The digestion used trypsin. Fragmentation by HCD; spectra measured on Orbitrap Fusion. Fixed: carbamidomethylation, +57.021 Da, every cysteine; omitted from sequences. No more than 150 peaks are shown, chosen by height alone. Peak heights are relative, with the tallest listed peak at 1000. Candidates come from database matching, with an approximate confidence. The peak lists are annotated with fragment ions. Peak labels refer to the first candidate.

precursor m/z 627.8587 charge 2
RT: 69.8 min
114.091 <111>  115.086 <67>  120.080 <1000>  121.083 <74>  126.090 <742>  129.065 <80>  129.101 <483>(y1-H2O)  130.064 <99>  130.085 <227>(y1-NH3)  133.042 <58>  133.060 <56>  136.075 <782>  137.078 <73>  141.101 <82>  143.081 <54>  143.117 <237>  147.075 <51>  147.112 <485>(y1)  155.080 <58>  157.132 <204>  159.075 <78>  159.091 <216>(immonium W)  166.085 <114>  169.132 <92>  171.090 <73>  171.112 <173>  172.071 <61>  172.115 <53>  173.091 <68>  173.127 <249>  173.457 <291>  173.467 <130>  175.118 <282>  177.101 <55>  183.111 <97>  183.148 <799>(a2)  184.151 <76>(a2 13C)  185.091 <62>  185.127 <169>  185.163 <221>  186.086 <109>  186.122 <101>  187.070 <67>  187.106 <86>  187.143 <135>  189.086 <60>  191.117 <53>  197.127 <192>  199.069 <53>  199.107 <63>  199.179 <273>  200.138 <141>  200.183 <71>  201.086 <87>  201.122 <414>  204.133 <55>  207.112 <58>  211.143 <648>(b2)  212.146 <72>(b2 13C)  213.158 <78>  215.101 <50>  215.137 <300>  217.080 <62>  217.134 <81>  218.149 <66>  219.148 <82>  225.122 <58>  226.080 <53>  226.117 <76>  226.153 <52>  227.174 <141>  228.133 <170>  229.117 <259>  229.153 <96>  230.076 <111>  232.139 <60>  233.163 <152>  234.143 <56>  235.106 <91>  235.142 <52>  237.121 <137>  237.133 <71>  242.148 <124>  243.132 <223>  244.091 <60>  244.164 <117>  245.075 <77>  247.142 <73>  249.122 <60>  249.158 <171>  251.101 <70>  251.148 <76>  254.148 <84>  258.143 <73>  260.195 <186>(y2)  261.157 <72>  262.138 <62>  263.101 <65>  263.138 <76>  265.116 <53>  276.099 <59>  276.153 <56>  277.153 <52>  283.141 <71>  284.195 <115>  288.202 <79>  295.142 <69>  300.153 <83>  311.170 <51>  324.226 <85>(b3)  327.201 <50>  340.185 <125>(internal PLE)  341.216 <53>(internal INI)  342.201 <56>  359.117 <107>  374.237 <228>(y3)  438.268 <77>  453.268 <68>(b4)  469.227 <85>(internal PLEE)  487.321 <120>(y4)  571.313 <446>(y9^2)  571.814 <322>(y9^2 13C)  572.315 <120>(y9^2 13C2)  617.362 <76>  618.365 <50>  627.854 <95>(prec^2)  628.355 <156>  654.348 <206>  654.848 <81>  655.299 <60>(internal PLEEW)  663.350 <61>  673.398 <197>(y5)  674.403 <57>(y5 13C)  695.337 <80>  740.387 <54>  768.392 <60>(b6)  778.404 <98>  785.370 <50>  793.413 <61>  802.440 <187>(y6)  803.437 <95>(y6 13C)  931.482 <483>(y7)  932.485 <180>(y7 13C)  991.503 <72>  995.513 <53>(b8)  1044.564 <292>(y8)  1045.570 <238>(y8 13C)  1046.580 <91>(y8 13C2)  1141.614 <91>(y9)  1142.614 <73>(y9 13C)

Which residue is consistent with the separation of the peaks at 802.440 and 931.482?
The spacing comes out at 129.042. That corresponds to glutamate (E), residue mass 129.043.

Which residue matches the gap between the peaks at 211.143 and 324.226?
The gap is 113.083, which matches leucine or isoleucine (L/I), residue mass 113.084.

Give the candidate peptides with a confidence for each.
LPLEEWINIK
Reliability: 99%

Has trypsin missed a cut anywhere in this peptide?
No missed cleavages.